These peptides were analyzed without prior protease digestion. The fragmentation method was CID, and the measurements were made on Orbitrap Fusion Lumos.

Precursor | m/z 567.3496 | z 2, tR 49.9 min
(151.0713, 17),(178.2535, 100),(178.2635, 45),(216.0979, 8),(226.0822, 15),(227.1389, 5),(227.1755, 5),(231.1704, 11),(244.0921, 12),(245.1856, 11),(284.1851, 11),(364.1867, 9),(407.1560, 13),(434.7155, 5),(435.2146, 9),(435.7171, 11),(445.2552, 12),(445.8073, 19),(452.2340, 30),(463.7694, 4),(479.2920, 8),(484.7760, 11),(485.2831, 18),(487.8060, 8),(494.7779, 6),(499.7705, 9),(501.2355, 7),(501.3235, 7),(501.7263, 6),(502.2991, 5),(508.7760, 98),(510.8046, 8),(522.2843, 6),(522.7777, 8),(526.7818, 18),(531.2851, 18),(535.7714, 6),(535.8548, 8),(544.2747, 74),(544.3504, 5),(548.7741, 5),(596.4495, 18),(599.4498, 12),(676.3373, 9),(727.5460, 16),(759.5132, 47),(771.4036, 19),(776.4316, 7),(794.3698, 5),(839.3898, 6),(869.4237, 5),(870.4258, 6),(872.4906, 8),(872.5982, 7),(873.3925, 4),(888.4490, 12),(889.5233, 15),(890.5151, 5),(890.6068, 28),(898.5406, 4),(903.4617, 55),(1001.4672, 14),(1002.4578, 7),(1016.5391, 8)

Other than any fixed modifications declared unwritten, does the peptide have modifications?
Negative.

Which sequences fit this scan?
1. NEYKKILLL (confidence 99%)

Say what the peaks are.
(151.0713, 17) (unassigned),(178.2535, 100) (unassigned),(178.2635, 45) (unassigned),(216.0979, 8) (a_2+),(226.0822, 15) (b_2-H2O+),(227.1389, 5) (unassigned),(227.1755, 5) (y_2-H2O+),(231.1704, 11) (unassigned),(244.0921, 12) (b_2+),(245.1856, 11) (y_2+),(284.1851, 11) (unassigned),(364.1867, 9) (unassigned),(407.1560, 13) (b_3+),(434.7155, 5) (unassigned),(435.2146, 9) (unassigned),(435.7171, 11) (unassigned),(445.2552, 12) (b_7++),(445.8073, 19) (y_7++),(452.2340, 30) (unassigned),(463.7694, 4) (unassigned),(479.2920, 8) (unassigned),(484.7760, 11) (unassigned),(485.2831, 18) (unassigned),(487.8060, 8) (unassigned),(494.7779, 6) (unassigned),(499.7705, 9) (unassigned),(501.2355, 7) (unassigned),(501.3235, 7) (y_8-H2O++),(501.7263, 6) (unassigned),(502.2991, 5) (unassigned),(508.7760, 98) (unassigned),(510.8046, 8) (unassigned),(522.2843, 6) (unassigned),(522.7777, 8) (unassigned),(526.7818, 18) (unassigned),(531.2851, 18) (unassigned),(535.7714, 6) (unassigned),(535.8548, 8) (unassigned),(544.2747, 74) (unassigned),(544.3504, 5) (unassigned),(548.7741, 5) (unassigned),(596.4495, 18) (unassigned),(599.4498, 12) (y_5+),(676.3373, 9) (unassigned),(727.5460, 16) (y_6+),(759.5132, 47) (unassigned),(771.4036, 19) (unassigned),(776.4316, 7) (b_6+),(794.3698, 5) (unassigned),(839.3898, 6) (unassigned),(869.4237, 5) (unassigned),(870.4258, 6) (unassigned),(872.4906, 8) (b_7-NH3+),(872.5982, 7) (unassigned),(873.3925, 4) (unassigned),(888.4490, 12) (unassigned),(889.5233, 15) (b_7+),(890.5151, 5) (unassigned),(890.6068, 28) (y_7+),(898.5406, 4) (unassigned),(903.4617, 55) (unassigned),(1001.4672, 14) (unassigned),(1002.4578, 7) (unassigned),(1016.5391, 8) (unassigned)

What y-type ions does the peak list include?
y2, y5, y6 and y7.

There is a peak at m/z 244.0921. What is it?
m/z: 244.0921 | Ion: b_2+ | Description: the first 2 residues (NE), charge 1+

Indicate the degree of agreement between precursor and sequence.
The calculated value is m/z 567.3501, and the resulting error is -0.8 ppm.